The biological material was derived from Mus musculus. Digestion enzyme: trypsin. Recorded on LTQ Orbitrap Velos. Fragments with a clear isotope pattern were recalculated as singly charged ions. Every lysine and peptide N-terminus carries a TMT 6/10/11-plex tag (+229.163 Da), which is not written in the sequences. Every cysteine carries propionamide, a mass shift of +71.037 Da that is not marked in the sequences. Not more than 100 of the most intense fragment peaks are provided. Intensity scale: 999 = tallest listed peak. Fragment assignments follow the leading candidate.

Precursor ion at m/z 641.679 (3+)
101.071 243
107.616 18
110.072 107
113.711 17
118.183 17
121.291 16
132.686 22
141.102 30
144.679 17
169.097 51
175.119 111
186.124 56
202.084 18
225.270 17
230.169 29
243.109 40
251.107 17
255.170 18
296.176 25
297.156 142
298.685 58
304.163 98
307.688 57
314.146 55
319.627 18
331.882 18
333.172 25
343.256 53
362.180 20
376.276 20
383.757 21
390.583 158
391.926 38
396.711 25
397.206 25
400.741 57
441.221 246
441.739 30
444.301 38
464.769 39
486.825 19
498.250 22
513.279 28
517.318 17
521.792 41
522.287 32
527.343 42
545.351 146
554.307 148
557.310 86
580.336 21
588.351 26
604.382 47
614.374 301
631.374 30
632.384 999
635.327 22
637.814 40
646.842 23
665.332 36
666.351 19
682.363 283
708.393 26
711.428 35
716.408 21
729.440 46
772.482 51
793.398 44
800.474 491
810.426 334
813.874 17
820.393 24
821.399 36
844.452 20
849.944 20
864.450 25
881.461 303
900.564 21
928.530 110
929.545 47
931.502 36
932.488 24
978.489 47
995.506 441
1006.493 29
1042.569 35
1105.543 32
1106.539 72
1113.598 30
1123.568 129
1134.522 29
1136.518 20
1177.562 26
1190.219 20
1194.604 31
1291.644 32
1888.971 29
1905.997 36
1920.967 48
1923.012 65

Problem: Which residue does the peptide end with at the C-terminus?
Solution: The residue is arginine (R).

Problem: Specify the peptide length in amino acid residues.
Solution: 15 residues long.

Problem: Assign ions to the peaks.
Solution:
175.119 y1 +R
304.163 y2 +E
441.221 y3 +H
554.307 y4 +L
682.363 y5 +Q
810.426 y6 +Q
881.461 y7 +A
995.506 y8 +N
498.250 y8^2+
1123.568 y9 +Q
1194.604 y10 +A
1291.644 y11 +P
343.256 b1 +L
444.301 b2 +T
545.351 b3 +T
632.384 b4 +S
729.440 b5 +P
800.474 b6 +A
928.530 b7 +Q
1042.569 b8 +N
1113.598 b9 +A
665.332 y5-17
333.172 y5-17^2+
793.398 y6-17
396.711 y6-18^2+
397.206 y6-17^2+
978.489 y8-17
1105.543 y9-18
1106.539 y9-17
1177.562 y10-17
637.814 y11-17^2+
527.343 b3-18
614.374 b4-18
711.428 b5-18
772.482 a6
141.102 int PA-28
169.097 int PA
243.109 int QN
297.156 int PAQ
314.146 int AQN
101.071 Imm-Q
110.072 Imm-H
230.169 intact tag

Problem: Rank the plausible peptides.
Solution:
1. LTTSPAQNAQQLHER (prob. 99%)

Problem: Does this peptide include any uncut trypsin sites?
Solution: There are none.

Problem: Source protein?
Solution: Engulfment and cell motility protein 1 (Elmo1, Q8BPU7), residues 77 to 91.

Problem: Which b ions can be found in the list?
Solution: b1, b2, b3, b4, b5, b6, b7, b8 and b9.